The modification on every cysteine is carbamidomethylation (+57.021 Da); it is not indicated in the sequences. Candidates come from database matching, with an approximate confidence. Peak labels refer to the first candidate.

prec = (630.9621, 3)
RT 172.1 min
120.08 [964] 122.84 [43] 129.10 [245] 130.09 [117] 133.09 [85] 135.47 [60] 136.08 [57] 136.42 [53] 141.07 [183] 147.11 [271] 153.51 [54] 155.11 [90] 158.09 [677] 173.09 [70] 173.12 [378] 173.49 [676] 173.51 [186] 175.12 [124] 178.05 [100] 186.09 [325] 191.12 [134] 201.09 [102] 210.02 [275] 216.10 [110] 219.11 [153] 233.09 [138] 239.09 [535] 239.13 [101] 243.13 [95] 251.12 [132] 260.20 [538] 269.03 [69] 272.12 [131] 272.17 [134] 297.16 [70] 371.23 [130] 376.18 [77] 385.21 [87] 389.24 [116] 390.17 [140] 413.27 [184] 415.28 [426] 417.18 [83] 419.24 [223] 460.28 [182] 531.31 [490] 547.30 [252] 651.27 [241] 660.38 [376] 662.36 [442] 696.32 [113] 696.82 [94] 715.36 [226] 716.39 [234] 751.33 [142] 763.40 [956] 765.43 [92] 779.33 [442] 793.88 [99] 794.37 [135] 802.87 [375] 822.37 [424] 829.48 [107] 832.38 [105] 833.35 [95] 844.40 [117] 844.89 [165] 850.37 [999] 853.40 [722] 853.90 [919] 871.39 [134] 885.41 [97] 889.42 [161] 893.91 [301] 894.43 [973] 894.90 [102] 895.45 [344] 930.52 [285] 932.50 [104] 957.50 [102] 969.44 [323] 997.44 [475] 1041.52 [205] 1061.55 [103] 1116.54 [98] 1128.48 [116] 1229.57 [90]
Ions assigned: 147.11 y1 +K, 260.20 y2 +I, 389.24 y3 +E, 460.28 y4 +A, 531.31 y5 +A, 662.36 y6 +M, 763.40 y7 +T, 894.43 y8 +M, 1041.52 y9 +F, 696.32 y12++ +E[+21.9819]QA, 802.87 y14++ +NV, 853.40 y15++ +T, 186.09 b2 +NA, 651.27 b6, 779.33 b7 +Q, 850.37 b8 +A, 997.44 b9 +F, 1128.48 b10 +M, 129.10 y1-H2O, 130.09 y1-NH3, 371.23 y3-H2O, 793.88 y14-H2O++, 794.37 y14-NH3++, 844.40 y15-H2O++, 844.89 y15-NH3++, 833.35 b8-NH3, 158.09 a2, 751.33 a7, 822.37 a8, 969.44 a9, 173.09 internal AT, 191.12 internal AF-CO, 201.09 internal AE, 216.10 internal TN, 219.11 internal AF, 233.09 internal MT, 243.13 internal EI, 272.12 internal AAE, 385.21 internal AAEI, 120.08 immonium F, 853.90 y15++ iso1
Interpretation: NATNVEQAFMTMAAEIK + a sodium ion in place of a proton (+21.982 Da) (site open)
Certainty: probable
Protein: Ras-related protein Rab-1B (Rab1b, Q9D1G1)
Residues: 154-170

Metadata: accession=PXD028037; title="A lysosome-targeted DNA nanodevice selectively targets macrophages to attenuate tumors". The sample was sourced from Mus musculus. The proteins were cleaved with trypsin. Instrument: Orbitrap Fusion Lumos, HCD.